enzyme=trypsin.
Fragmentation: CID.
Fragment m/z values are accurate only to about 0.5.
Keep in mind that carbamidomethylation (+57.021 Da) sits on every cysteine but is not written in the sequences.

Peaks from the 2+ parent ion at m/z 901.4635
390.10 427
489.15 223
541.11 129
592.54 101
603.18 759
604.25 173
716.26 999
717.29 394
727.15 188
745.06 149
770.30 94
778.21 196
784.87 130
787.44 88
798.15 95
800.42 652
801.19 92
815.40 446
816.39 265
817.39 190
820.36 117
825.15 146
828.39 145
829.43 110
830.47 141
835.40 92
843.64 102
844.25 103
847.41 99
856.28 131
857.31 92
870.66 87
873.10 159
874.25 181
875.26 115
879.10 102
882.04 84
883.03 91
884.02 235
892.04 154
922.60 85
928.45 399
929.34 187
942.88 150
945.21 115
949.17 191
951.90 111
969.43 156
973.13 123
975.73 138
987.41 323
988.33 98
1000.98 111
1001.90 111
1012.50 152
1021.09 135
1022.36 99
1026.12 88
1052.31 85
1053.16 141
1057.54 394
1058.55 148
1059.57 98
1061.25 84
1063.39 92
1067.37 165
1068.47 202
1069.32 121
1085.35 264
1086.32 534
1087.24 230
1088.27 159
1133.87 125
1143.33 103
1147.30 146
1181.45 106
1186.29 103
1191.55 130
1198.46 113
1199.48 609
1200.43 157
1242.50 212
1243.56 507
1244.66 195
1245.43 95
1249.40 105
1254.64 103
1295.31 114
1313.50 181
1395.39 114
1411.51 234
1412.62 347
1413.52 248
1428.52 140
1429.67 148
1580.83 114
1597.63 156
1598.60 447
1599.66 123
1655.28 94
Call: GLSDGEWQ[Deamidated]LVLNVWGK
Posterior probability: 99%
Competing matches: nothing close
Modified residues: deamidation on Q8
Molecular formula: C83H124N20O25
Calculated monoisotopic mass: 1800.9046 Da
Error: +4.3 ppm
Cleavages seen: 10 of 15
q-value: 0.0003
Observed mass: 1800.912 Da
Order not shown by the fragments: G1-D4, G5-E6, G15-K16
Explained peaks: 390.10: y3; 489.15: y4; 603.18: y5; 716.26: y6; 815.40: y7; 928.45: y8; 1057.54: y9; 1243.56: y10; 1429.67: y12; 745.06: b7; 874.25: b8; 987.41: b9; 1086.32: b10; 1199.48: b11; 1313.50: b12; 1412.62: b13; 1598.60: b14; 541.11: b6-H2O; 727.15: b7-H2O; 856.28: b8-H2O; 1068.47: b10-H2O; 1181.45: b11-H2O; 604.25: y5 isotope; 717.29: y6 isotope; 816.39: y7 isotope; 857.31: b8-H2O isotope; 875.26: b8 isotope; 929.34: y8 isotope; 988.33: b9 isotope; 1058.55: y9 isotope; 1069.32: b10-H2O isotope; 1087.24: b10 isotope; 1200.43: b11 isotope; 1244.66: y10 isotope; 1413.52: b13 isotope; 1599.66: b14 isotope